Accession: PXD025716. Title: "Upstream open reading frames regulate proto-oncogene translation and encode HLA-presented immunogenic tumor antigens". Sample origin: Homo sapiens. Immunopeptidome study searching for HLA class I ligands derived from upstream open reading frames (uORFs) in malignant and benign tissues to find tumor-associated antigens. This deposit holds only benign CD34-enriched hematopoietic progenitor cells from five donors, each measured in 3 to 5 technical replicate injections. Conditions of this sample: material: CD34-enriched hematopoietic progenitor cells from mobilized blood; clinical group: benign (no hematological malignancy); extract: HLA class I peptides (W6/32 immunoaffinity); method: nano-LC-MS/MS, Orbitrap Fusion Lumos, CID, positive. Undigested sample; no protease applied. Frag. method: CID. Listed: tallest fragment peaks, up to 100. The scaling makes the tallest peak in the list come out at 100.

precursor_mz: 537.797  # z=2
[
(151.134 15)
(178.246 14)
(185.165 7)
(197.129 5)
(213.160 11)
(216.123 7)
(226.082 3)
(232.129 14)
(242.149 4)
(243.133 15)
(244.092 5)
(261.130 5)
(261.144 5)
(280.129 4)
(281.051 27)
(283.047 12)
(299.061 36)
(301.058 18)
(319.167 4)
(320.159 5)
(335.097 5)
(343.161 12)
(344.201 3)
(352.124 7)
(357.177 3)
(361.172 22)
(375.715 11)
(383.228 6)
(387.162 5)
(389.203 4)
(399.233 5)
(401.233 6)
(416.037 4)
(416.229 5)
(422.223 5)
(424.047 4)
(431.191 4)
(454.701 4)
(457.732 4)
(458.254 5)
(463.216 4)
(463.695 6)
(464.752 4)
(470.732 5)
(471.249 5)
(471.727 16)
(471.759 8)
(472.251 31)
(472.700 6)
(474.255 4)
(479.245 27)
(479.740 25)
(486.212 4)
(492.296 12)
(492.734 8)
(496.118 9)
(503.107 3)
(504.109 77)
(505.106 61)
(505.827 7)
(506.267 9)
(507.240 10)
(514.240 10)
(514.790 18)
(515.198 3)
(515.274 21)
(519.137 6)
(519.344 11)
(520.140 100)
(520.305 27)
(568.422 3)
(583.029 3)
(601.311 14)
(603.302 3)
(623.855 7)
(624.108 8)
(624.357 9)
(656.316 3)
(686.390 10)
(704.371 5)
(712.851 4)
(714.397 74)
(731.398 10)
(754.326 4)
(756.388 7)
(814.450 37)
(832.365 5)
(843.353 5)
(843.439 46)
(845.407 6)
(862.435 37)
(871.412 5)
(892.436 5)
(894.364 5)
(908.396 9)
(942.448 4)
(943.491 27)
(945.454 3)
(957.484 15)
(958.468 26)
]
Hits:
  VLMKDVQEI (0.99)
Chemical formula: C47H83N11O15S; Theoretical neutral mass: 1073.5791 Da; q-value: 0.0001; From protein: Protein LLP homolog (LLPH, Q9BRT6); Measured neutral mass: 1073.579 Da; Order not fixed by the main ion series: V1-L2, D5-V6
Marked peaks: 814.45 [b_7]; 862.44 [y_7]; 472.25 [b_8^2]; 943.49 [b_8]; 243.13 [y_2-H2O]; 213.16 [b_2]; 686.39 [b_6]; 731.40 [y_6]; 185.17 [a_2]; 845.41 [y_7-NH3]; 471.25 [y_4-NH3]; 261.14 [y_2]; 389.20 [y_3]; 603.30 [y_5]; 344.20 [b_3]
Further peaks fit a co-eluting peptide: RIMEAIENV (2+, m/z 537.78): 232.13 [y_2]; 361.17 [y_3]; 401.23 [b_3]; 474.26 [y_4]; 601.31 [b_5]; 714.40 [b_6]; 843.44 [b_7]; 957.48 [b_8]